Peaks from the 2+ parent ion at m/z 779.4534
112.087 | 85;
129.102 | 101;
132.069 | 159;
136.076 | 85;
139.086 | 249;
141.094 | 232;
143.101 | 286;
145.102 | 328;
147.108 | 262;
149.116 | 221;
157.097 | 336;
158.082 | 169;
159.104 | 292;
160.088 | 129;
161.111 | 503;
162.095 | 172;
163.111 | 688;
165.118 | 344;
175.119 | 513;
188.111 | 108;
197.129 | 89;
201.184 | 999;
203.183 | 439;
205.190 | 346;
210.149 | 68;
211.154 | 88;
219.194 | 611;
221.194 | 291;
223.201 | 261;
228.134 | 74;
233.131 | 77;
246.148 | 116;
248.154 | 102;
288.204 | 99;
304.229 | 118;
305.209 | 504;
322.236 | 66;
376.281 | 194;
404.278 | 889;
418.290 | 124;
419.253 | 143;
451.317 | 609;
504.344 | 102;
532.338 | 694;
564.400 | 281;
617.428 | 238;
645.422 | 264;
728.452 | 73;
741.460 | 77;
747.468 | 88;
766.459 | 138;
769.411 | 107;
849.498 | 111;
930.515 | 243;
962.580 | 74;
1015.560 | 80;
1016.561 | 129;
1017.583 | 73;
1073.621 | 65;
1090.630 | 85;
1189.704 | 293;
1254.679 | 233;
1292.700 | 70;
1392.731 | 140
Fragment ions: {"305.209": "cleaved tag", "376.281": "a1", "404.278": "b1", "451.317": "y1", "504.344": "a2", "532.338": "b2", "564.400": "y2", "617.428": "a3", "645.422": "b3", "766.459": "y4", "849.498": "y5-CH4SO", "930.515": "b6-CH4SO", "962.580": "y6-CH4SO"}
Best candidate: [+304.2054]-VQIM[+15.9949]SDLK[+304.2054]
Chance of being right: 0.99
Modifications: an iTRAQ 8-plex tag on the N-terminus, oxidation on M4 and an iTRAQ 8-plex tag on K8; Precursor mass error: -8.7 ppm; Explained intensity: 29%; Cleavages seen: 6 of 7; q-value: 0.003; From protein: Lysine--tRNA ligase (PHATRDRAFT_42289, B7GAE4); Protein positions: 86-93; Species: Phaeodactylum tricornutum; Precursor neutral mass: 1556.892 Da; Order not fixed by the main ion series: S5-D6

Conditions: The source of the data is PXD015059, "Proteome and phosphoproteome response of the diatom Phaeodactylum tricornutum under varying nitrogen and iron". Species: Phaeodactylum tricornutum. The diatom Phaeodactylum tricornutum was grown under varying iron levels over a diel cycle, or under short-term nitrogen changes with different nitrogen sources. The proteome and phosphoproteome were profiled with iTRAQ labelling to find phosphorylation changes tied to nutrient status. Sample conditions: material: cells. Proteins were cut into peptides with trypsin. The spectra were recorded on LTQ Orbitrap Velos.